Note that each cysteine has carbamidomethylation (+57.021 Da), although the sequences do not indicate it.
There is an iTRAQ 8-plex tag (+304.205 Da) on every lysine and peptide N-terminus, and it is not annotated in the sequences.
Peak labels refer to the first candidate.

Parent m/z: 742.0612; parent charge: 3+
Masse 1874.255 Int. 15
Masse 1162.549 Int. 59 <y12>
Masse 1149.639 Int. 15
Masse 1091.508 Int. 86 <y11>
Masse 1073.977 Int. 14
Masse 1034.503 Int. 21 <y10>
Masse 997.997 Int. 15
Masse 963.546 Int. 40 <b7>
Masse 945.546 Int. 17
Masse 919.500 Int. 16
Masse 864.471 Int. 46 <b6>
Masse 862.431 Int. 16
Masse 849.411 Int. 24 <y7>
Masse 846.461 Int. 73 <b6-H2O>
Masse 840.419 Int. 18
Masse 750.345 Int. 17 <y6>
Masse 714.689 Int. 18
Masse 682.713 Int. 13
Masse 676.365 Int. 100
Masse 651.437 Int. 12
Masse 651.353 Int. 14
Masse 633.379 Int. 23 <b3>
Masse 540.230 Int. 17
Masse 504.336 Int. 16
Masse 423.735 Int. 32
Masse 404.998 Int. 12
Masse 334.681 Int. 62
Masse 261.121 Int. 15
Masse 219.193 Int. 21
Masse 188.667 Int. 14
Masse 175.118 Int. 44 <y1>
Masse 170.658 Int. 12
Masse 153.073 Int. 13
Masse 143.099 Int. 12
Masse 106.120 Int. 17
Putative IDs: {"SLQSGSVVAGGGAVEMEVSR": 0.90}
Molecular formula: C85[13C]7H158N27[15N]O33S | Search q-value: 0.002 | Protein match: T-complex protein 1 subunit eta (PHATRDRAFT_37131, B7G279) | Taxon: Phaeodactylum tricornutum

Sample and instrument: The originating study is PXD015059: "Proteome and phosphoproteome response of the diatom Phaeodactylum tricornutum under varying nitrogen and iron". Sample from Phaeodactylum tricornutum. Conditions of this sample: material: cells. Protease: trypsin. Note that the instrument was LTQ Orbitrap Velos.